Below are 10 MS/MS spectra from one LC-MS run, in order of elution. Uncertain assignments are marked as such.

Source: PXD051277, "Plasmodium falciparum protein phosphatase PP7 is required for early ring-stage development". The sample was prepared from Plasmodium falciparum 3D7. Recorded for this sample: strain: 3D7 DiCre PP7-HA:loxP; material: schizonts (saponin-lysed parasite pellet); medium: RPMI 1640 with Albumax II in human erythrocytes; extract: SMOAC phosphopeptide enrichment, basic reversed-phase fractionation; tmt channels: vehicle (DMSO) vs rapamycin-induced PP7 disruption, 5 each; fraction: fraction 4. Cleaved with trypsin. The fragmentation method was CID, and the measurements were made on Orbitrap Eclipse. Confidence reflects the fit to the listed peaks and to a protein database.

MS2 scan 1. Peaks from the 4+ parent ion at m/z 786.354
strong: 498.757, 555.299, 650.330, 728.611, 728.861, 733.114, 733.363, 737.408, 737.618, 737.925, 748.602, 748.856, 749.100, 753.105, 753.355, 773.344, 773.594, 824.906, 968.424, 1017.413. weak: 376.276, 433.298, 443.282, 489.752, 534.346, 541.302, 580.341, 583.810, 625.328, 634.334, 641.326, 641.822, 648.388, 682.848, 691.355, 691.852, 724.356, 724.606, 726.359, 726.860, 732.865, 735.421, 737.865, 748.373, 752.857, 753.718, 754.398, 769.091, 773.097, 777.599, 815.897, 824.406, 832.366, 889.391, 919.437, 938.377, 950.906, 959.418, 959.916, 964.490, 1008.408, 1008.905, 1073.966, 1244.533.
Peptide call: (+229.16)-NVHGGSTNLGTNNS(+79.97)T(+79.97)PTHNN(+0.98)SNTGK(+229.16)
Probability correct: 50%
Not ruled out: (+229.16)-NVHGGSTNLGTNNS(+79.97)T(+79.97)PTHN(+0.98)NSNTGK(+229.16), 35%
Source protein: Bromodomain protein 2, putative (PF3D7_1212900, Q8I5S4) | Taxon: Plasmodium falciparum | Observed mass: 3141.387 Da
Identified fragments, taking the likeliest candidate: b9++ at 555.299 | y10++ at 650.330 | b8++ at 498.757 | y16-H3PO4++ at 968.424 | y16++ at 1017.413 | y2 at 433.298 | b3 at 580.341 | y5 at 735.421 | b13++ at 748.373 | y16-NH3++ at 1008.905 | y11-H3PO4++ at 691.852 | b8-H2O++ at 489.752 | b10++ at 583.810 | b11-H2O++ at 625.328 | b12++ at 691.355 | y4 at 648.388 | y3 at 534.346 | y13-H3PO4++ at 832.366 | y7 at 964.490 | y10-NH3++ at 641.822 | y16-H2O++ at 1008.408 | b11++ at 634.334 | b2 at 443.282 | y14++ at 938.377 | y1 at 376.276 | y21-H2O++ at 1244.533 | y14-H3PO4++ at 889.391 | y10-H2O++ at 641.326 | b12-NH3++ at 682.848

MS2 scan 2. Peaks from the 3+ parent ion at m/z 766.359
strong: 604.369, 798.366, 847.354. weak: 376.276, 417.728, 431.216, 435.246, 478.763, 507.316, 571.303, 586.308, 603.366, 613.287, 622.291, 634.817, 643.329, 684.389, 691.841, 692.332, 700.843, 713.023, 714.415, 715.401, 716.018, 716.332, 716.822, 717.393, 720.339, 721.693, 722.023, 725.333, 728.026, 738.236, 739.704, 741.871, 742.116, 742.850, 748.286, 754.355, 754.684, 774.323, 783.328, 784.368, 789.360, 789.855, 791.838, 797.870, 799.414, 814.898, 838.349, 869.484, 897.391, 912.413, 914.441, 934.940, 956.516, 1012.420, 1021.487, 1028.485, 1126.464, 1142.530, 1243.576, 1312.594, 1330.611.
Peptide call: (+229.16)-TGGGS(+79.97)LDN(+0.98)NNTSHQPMK(+229.16)
Probability correct: 90%
Intensity explained: 66% | Cleavages seen: 10 of 16 | Source protein: Chromodomain-helicase-DNA-binding protein 1 homolog, putative (PF3D7_1023900, Q8IJG6) | Taxon: Plasmodium falciparum | Observed mass: 2296.055 Da
Identified fragments: y3 at 604.369 | b14-H3PO4++ at 798.366 | b14++ at 847.354 | y10++ at 700.843 | y4-NH3 at 715.401 | y1 at 376.276 | b7-H3PO4 at 799.414 | y12++ at 814.898 | y9++ at 643.329 | y8++ at 586.308 | b9-H3PO4 at 1028.485 | y4-H2O at 714.415 | b7 at 897.391 | b12-H3PO4 at 1330.611 | b5-H3PO4 at 571.303 | b14-H2O++ at 838.349 | b8-H3PO4 at 914.441 | y5++ at 435.246 | b6-H3PO4 at 684.389 | y5 at 869.484 | b11-H3PO4 at 1243.576 | y16-H3PO4++ at 934.940 | y10-NH3++ at 692.332 | y9-NH3++ at 634.817 | y2 at 507.316 | b9 at 1126.464 | y6 at 956.516 | b16-H3PO4++ at 912.413 | y6++ at 478.763 | b8 at 1012.420 | y10-H2O++ at 691.841 | b13++ at 783.328 | b10-H3PO4 at 1142.530 | b13-H2O++ at 774.323

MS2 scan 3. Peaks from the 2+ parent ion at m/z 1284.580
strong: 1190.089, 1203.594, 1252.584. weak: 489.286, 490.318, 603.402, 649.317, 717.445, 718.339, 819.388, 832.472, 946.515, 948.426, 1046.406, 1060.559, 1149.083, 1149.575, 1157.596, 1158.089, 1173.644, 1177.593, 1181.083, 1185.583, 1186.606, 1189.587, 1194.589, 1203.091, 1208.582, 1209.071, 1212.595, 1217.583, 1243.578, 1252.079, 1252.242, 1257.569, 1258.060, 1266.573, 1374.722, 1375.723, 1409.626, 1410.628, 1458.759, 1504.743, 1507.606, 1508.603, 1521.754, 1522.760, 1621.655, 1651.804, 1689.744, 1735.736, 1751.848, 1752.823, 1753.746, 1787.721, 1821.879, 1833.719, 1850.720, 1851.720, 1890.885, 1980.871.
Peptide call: (+229.16)-STAC(+57.02)S(+79.97)TEM(+15.99)SNINNDNINK(+229.16) as its M+1 isotope
Probability correct: 85%
Intensity explained: 29% | Cleavages seen: 12 of 17 | Source protein: Ankyrin-repeat protein, putative (PF3D7_0627100, C6KTA7) | Taxon: Plasmodium falciparum | Observed mass: 2567.145 Da (M+1 peak)
Identified fragments: parent-CH4SO++ isotope at 1252.584 | y4 at 717.445 | b14 isotope at 1851.720 | y7 at 1060.559 | b14 at 1850.720 | y11 isotope at 1522.760 | b5-H3PO4 at 718.339 | y10 isotope at 1375.723 | y6 at 946.515 | b7-H3PO4 at 948.426 | y10 at 1374.722 | b11-H3PO4 isotope at 1410.628 | parent-CH4SO++ at 1252.079 | b7 at 1046.406 | y8 at 1173.644 | b4 at 649.317 | y2 at 490.318 | b3 at 489.286 | y11 at 1521.754 | b11 isotope at 1508.603 | y13 at 1751.848 | b11-H3PO4 at 1409.626 | b6-H3PO4 at 819.388 | b11 at 1507.606 | y3 at 603.402 | b12 at 1621.655 | y5 at 832.472

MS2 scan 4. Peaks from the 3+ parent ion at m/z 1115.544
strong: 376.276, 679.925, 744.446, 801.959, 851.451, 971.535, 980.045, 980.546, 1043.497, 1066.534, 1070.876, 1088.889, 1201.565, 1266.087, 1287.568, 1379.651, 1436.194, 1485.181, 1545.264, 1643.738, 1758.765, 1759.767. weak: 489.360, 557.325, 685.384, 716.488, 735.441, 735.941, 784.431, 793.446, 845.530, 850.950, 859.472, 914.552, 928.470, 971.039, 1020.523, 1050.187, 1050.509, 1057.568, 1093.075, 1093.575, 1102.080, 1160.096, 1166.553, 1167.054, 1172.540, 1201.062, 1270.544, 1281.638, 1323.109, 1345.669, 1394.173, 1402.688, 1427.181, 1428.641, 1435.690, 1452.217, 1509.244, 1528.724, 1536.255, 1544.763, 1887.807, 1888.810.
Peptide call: (+229.16)-NVNGANEDEDQIDDESK(+229.16)S(+79.97)ENIIK(+229.16) as its M+1 isotope
Probability correct: 90%
Not ruled out: (+229.16)-NVNGANEDEDQIDDES(+79.97)K(+229.16)SENIIK(+229.16) as its M+1 isotope, 10%
Too few site-determining ions to place the modification firmly.
Intensity explained: 63% | Cleavages seen: 14 of 22 | Source protein: tRNA m5C-methyltransferase, putative (PF3D7_0704200, Q8IC28) | Taxon: Plasmodium falciparum | Observed mass: 3343.610 Da (M+1 peak)
Identified fragments, taking the likeliest candidate: b10 at 1287.568 | y9-H3PO4++ at 744.446 | b8 at 1043.497 | y10-H3PO4++ at 801.959 | b14 isotope at 1759.767 | b13 at 1643.738 | y13-H3PO4++ isotope at 980.546 | b22-H3PO4++ isotope at 1436.194 | b14 at 1758.765 | y13-H3PO4++ at 980.045 | y1 at 376.276 | b18-H3PO4++ isotope at 1201.565 | y8-H3PO4++ at 679.925 | y10++ isotope at 851.451 | y15-H3PO4++ at 1102.080 | b17++ isotope at 1167.054 | y6-H3PO4 at 914.552 | y9-H2O++ at 784.431 | y4 at 716.488 | y10++ at 850.950 | y13-NH3++ at 1020.523 | b22-H3PO4++ at 1435.690 | y2 at 489.360 | b7 at 928.470 | b15 isotope at 1888.810 | y5 at 845.530 | b18-H3PO4++ at 1201.062 | b9 at 1172.540 | b10-NH3 at 1270.544 | b5 at 685.384 | y11-H3PO4++ at 859.472 | b15 at 1887.807 | b17++ at 1166.553 | b3 at 557.325

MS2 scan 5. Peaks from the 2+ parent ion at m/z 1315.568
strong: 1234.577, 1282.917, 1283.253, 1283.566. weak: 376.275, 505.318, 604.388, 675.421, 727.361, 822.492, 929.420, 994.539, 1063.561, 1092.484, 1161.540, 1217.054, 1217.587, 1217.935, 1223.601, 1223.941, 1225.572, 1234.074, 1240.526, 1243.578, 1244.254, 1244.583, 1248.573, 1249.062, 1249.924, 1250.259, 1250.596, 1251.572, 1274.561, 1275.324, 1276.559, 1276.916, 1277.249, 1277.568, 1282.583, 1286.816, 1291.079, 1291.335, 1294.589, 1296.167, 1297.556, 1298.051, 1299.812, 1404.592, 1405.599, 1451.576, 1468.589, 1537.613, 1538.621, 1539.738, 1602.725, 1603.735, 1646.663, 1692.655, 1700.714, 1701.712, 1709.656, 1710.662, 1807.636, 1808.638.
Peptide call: (+229.16)-YGYNSDYM(+15.99)NDS(+79.97)GDFAVEK(+229.16) as its M+1 isotope
Probability correct: 99%
Intensity explained: 26% | Cleavages seen: 11 of 17 | Source protein: Ubiquitin carboxyl-terminal hydrolase 1, putative (PF3D7_0104300, Q8I296) | Taxon: Plasmodium falciparum | Observed mass: 2629.121 Da (M+1 peak)
Identified fragments: b6 at 929.420 | y5 at 822.492 | y7 at 994.539 | b10 at 1468.589 | y12 isotope at 1701.712 | y12-H3PO4 isotope at 1603.735 | b13-H3PO4 isotope at 1710.662 | b13 isotope at 1808.638 | b11-H3PO4 isotope at 1538.621 | y8 at 1161.540 | y8-H3PO4 at 1063.561 | b11-H3PO4 at 1537.613 | y12-H3PO4 at 1602.725 | b10-CH4SO isotope at 1405.599 | y2 at 505.318 | b13-H3PO4 at 1709.656 | y12 at 1700.714 | y9 isotope at 1277.568 | b13 at 1807.636 | y1 at 376.275 | b7 at 1092.484 | b4 at 727.361 | y9 at 1276.559 | b10-CH4SO at 1404.592 | y4 at 675.421 | y3 at 604.388

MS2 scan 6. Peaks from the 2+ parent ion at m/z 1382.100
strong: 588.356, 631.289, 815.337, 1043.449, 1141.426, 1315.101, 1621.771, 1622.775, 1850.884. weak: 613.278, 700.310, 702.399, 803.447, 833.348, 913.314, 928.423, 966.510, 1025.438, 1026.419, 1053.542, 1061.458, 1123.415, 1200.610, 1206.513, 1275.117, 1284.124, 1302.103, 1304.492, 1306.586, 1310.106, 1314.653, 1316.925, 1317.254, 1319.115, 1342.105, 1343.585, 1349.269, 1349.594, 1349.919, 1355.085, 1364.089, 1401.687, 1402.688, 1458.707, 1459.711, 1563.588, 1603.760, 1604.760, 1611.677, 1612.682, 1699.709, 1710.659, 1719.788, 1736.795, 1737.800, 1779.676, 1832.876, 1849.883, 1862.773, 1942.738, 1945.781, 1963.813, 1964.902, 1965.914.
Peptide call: (+229.16)-N(+0.98)GNDS(+79.97)DIDYGSNFSYTNPDK(+229.16) as its M+1 isotope
Probability correct: 75%
Not ruled out: (+229.16)-NGN(+0.98)DS(+79.97)DIDYGSNFSYTNPDK(+229.16) as its M+1 isotope, 15%
Source protein: Oocyst rupture protein 1, putative (PF3D7_1146600, Q8IHQ2) | Taxon: Plasmodium falciparum | Observed mass: 2762.185 Da (M+1 peak)
Identified fragments, taking the likeliest candidate: y12 isotope at 1622.775 | y12 at 1621.771 | y14 isotope at 1850.884 | b8-H3PO4 at 1043.449 | b8 at 1141.426 | y3 at 588.356 | b6-H3PO4 at 815.337 | b4 at 631.289 | y11 isotope at 1459.711 | y13 isotope at 1737.800 | y12-H2O isotope at 1604.760 | y14 at 1849.883 | y11 at 1458.707 | y15 isotope at 1965.914 | y7 at 1053.542 | y5 at 803.447 | y4 at 702.399 | b6 at 913.314 | y6 at 966.510 | b9 at 1304.492 | y13 at 1736.795 | y8 at 1200.610 | b9-H3PO4 at 1206.513 | b5-H3PO4 at 700.310 | y12-H2O at 1603.760 | b7-H3PO4 at 928.423 | y9 at 1314.653 | b13-H3PO4 isotope at 1612.682 | b15-NH3 at 1942.738 | b8-H2O at 1123.415 | y15 at 1964.902 | y10 isotope at 1402.688 | y10 at 1401.687 | b4-H2O at 613.278 | b13-H3PO4 at 1611.677

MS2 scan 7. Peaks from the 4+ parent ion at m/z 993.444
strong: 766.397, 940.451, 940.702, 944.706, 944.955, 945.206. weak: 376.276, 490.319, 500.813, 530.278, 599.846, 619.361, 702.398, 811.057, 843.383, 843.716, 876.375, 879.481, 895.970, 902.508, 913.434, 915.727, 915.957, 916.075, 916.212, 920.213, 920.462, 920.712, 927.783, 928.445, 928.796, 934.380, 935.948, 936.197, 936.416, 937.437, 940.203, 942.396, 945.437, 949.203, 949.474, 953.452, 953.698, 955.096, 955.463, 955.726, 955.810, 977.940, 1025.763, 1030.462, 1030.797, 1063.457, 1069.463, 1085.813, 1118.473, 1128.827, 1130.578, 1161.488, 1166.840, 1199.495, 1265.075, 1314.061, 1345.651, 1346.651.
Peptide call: (+229.16)-NADK(+229.16)LS(+79.97)ES(+79.97)NS(+79.97)S(+79.97)K(+229.16)DEISEYSLM(+15.99)ENK(+229.16)
Probability correct: 35%
Not ruled out: (+229.16)-NADK(+229.16)LS(+79.97)ESNS(+79.97)S(+79.97)K(+229.16)DEIS(+79.97)EYSLM(+15.99)ENK(+229.16), 5%; (+229.16)-NADK(+229.16)LS(+79.97)ESNS(+79.97)SK(+229.16)DEIS(+79.97)EYS(+79.97)LM(+15.99)ENK(+229.16), 5%
Too few site-determining ions to place the modification firmly.
Observed mass: 3969.747 Da
Identified fragments, taking the likeliest candidate: y4 at 766.397 | y3 at 619.361 | y2 at 490.319 | y1 at 376.276 | b5++ at 500.813 | y5 at 879.481 | b3 at 530.278 | y9 isotope at 1346.651 | y9 at 1345.651 | y4-CH4SO at 702.398 | b7-H3PO4++ at 599.846

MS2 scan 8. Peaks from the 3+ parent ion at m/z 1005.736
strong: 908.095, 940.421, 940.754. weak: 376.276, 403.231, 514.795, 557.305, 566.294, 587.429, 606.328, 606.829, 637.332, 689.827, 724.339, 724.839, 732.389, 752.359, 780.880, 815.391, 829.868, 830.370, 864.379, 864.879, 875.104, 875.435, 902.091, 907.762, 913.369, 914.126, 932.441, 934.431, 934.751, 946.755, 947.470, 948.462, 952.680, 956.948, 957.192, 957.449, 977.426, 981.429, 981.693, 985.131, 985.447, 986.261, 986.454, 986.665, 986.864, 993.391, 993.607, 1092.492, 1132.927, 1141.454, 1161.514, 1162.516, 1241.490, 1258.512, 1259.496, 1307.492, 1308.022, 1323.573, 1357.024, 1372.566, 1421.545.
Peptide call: (+229.16)-K(+229.16)YYDS(+79.97)NS(+79.97)S(+79.97)IS(+79.97)PNEDAYVER
Probability correct: 95%
Intensity explained: 30% | Cleavages seen: 8 of 18 | Source protein: Ubiquitin-like protein, putative (PF3D7_0922100, Q8I2T2) | Taxon: Plasmodium falciparum | Observed mass: 3014.186 Da
Identified fragments: b9-H3PO4++ isotope at 830.370 | b9-H3PO4++ at 829.868 | y10 at 1259.496 | y9 at 1092.492 | b4++ at 514.795 | b10-H3PO4++ at 913.369 | y7-NH3 at 864.379 | y5 at 637.332 | y10-H2O at 1241.490 | b7-H3PO4++ at 689.827 | y6 at 752.359 | y10-H3PO4 isotope at 1162.516 | y4 at 566.294 | y10-H3PO4 at 1161.514 | y8-H2O at 977.426 | b6-H3PO4++ isotope at 606.829 | b6-H3PO4++ at 606.328 | b1 at 587.429 | y3 at 403.231

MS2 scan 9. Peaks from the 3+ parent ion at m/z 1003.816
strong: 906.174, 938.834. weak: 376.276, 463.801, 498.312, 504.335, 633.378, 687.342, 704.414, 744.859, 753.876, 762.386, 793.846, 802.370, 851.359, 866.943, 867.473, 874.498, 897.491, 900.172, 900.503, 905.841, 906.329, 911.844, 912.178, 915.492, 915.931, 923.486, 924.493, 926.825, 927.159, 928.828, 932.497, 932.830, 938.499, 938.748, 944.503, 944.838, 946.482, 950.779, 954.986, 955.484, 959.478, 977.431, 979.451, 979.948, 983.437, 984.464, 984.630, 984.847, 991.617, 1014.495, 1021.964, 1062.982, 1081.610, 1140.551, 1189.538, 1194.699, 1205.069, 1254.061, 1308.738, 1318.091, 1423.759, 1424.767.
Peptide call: (+229.16)-K(+229.16)RNS(+79.97)S(+79.97)S(+79.97)LDDNLITYAEQK(+229.16)
Probability correct: 95%
Intensity explained: 18% | Cleavages seen: 9 of 17 | Source protein: Uncharacterized protein (PF3D7_1013600, Q8IJQ9) | Taxon: Plasmodium falciparum | Observed mass: 3008.426 Da
Identified fragments: y9 at 1308.738 | y4 at 704.414 | y7 at 1081.610 | y5 at 867.473 | y10 isotope at 1424.767 | b9-H3PO4++ at 802.370 | b11-H3PO4++ at 915.931 | y3 at 633.378 | y10 at 1423.759 | b9++ at 851.359 | y2 at 504.335 | y1 at 376.276 | b8-H3PO4++ at 744.859 | b8++ at 793.846 | b7-H3PO4++ at 687.342 | b13-H2O++ at 1062.982 | y8 at 1194.699 | b4-H3PO4++ at 463.801

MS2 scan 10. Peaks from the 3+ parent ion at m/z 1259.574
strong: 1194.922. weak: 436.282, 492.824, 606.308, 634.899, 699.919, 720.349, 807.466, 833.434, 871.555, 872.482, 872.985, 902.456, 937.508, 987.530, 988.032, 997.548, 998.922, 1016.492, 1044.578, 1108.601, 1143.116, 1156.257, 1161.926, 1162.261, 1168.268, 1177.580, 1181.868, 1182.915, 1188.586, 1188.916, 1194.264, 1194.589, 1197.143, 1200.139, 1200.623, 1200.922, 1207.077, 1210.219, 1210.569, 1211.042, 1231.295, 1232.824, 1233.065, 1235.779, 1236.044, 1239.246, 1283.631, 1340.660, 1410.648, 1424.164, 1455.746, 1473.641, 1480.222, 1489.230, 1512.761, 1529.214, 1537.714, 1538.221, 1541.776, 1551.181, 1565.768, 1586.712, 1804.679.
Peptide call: (+229.16)-NFDNLS(+79.97)NS(+79.97)NS(+79.97)QITEMTNEQGVIPLREK(+229.16)
Probability correct: 70%
Not ruled out: (+229.16)-NFDNLS(+79.97)NS(+79.97)NSQIT(+79.97)EMTNEQGVIPLREK(+229.16), 5%
Too few site-determining ions to place the modification firmly.
Observed mass: 3775.700 Da
Identified fragments, taking the likeliest candidate: y15++ isotope at 988.032 | y5 at 871.555 | b3 at 606.308 | y13++ isotope at 872.985 | y13++ at 872.482 | b5 at 833.434 | y15++ at 987.530 | y5++ at 436.282 | b6-H3PO4 at 902.456 | b7-H3PO4 at 1016.492 | y6++ at 492.824 | b4 at 720.349 | y9++ at 634.899